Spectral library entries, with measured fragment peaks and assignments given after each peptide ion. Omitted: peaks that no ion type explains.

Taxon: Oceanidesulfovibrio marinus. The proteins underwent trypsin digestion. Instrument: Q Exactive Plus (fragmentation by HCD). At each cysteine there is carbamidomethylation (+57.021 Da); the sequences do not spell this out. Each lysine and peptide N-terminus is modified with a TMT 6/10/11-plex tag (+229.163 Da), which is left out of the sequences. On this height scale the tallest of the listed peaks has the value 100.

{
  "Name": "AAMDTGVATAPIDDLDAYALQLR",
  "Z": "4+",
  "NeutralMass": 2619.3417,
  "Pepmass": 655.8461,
  "peaks": [[101.071, 36.44, "imm. Q"], [136.076, 64.53, "imm. Y"], [175.119, 21.48, "y1"], [288.203, 14.95, "y2"], [326.171, 23.32, "internal PID"], [344.145, 15.10, "internal IDD"], [416.261, 24.35, "y3"], [441.197, 37.23, "internal PIDD"], [529.345, 47.23, "y4"], [600.382, 62.04, "y5"], [618.312, 16.84, "b4"], [669.308, 18.38, "internal PIDDLD"], [763.446, 35.09, "y6"], [776.381, 100.00, "b6"], [834.483, 27.39, "y7"], [875.450, 25.75, "b7"], [949.511, 28.85, "y8"], [1292.649, 17.45, "y11"]]
}
Estimated confidence: confident

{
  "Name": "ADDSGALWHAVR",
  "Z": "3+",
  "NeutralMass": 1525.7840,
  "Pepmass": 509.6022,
  "peaks": [[110.072, 64.01, "imm. H"], [159.092, 100.00, "imm. W"], [175.119, 38.33, "y1"], [209.103, 7.23, "internal HA"], [230.170, 21.19, "whole tag"], [241.645, 46.00, "y4²⁺"], [274.187, 9.81, "y2"], [324.146, 10.35, "internal WH"], [326.170, 14.09, "y5-NH3²⁺"], [334.685, 14.49, "y5²⁺"], [345.224, 47.14, "y3"], [416.235, 7.20, "b2"], [482.283, 89.36, "y4"], [531.262, 20.98, "b3"], [668.362, 63.09, "y5"], [675.315, 45.97, "b5"], [718.356, 17.04, "a6"], [746.352, 74.61, "b6"], [781.446, 10.46, "y6"], [859.436, 35.25, "b7"]]
}
Estimated confidence: confident

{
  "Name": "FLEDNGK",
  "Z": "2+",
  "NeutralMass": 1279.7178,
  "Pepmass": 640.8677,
  "peaks": [[230.170, 100.00, "whole tag"], [349.243, 14.71, "a1"], [376.275, 19.49, "y1"], [377.238, 47.29, "b1"], [433.297, 14.92, "y2"], [490.323, 20.86, "b2"], [547.340, 65.19, "y3"], [619.365, 20.07, "b3"], [631.862, 15.70, "parent-H2O²⁺"], [632.356, 22.70, "parent-NH3²⁺"], [662.365, 25.43, "y4"], [734.392, 50.03, "b4"], [791.410, 18.92, "y5"], [904.494, 23.62, "y6"]]
}
Estimated confidence: confident

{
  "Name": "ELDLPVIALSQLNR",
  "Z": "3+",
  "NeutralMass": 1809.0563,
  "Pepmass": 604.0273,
  "peaks": [[157.133, 12.70, "internal IA-CO"], [158.092, 2.53, "y1-NH3"], [169.133, 9.77, "internal PV-CO"], [175.119, 13.77, "y1"], [185.128, 9.06, "internal IA"], [197.128, 12.42, "internal PV"], [201.123, 2.74, "internal LS"], [216.098, 4.07, "internal SQ"], [272.135, 6.87, "y2-NH3"], [289.162, 10.89, "y2"], [310.212, 4.57, "internal LPV"], [359.212, 3.82, "b1"], [381.249, 2.83, "internal PVIA"], [385.218, 3.59, "y3-NH3"], [402.245, 10.68, "y3"], [448.768, 13.37, "y8-H2O²⁺"], [472.298, 2.46, "b2"], [530.304, 14.73, "y4"], [587.323, 48.44, "b3"], [599.324, 2.82, "y5-H2O"], [600.309, 3.88, "y5-NH3"], [617.336, 61.62, "y5"], [700.408, 100.00, "b4"], [712.409, 2.46, "y6-H2O"], [713.394, 3.17, "y6-NH3"], [730.420, 39.26, "y6"], [797.461, 9.44, "b5"], [801.457, 46.80, "y7"], [868.534, 7.35, "a6"], [896.529, 67.29, "b6"], [914.541, 26.76, "y8"], [1009.614, 3.85, "b7"], [1013.608, 3.52, "y9"], [1080.648, 3.98, "b8"]]
}
Estimated confidence: confident

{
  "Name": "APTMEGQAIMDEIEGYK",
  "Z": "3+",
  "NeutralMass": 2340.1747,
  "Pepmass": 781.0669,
  "peaks": [[102.055, 10.92, "imm. E"], [104.053, 10.64, "imm. M"], [136.075, 15.41, "imm. Y"], [186.087, 21.19, "internal GQ"], [230.170, 20.47, "whole tag"], [243.133, 7.90, "internal EI"], [245.077, 19.81, "internal DE"], [247.074, 14.79, "internal MD"], [301.206, 10.31, "b1"], [315.129, 10.08, "internal EGQ"], [360.158, 8.61, "internal IMD"], [376.117, 23.22, "internal MDE"], [376.275, 75.93, "y1"], [489.201, 6.93, "internal IMDE"], [499.307, 10.55, "b3"], [539.338, 34.16, "y2"], [596.360, 100.00, "y3"], [630.348, 28.49, "b4"], [707.392, 8.41, "y4-H2O"], [725.402, 71.19, "y4"], [759.391, 23.39, "b5"], [816.410, 7.17, "b6"], [838.486, 18.60, "y5"], [944.469, 20.30, "b7"], [967.529, 5.73, "y6"], [1015.507, 51.07, "b8"], [1082.555, 15.15, "y7"], [1128.592, 24.89, "b9"], [1213.596, 15.00, "y8"], [1503.699, 6.71, "b12"]]
}
Estimated confidence: confident